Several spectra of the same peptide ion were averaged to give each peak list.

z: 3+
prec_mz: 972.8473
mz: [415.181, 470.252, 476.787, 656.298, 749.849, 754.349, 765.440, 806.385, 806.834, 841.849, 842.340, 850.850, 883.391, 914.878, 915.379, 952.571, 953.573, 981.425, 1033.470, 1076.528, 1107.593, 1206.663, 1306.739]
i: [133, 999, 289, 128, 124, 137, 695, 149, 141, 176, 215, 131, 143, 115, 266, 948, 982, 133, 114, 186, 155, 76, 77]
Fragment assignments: b4 415.181; y4 470.252; b7 754.349; y7 765.440; b8 883.391; y10 1107.593; y11 1206.663
Rank 1: GEDLPELEMGLSNIIVVDNLPVVPPEK
Probability correct: 90%
Modified residues: none
Calculated mass: 2915.5202 Da
Explained intensity: 36%
Bonds covered: 7 of 26
Order not shown by the fragments: G1-L4, P5-L7, M9-V16, D18-L20, P21-V23, P24-K27

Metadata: Species of origin: Zea mays. Fragmentation technique: CID.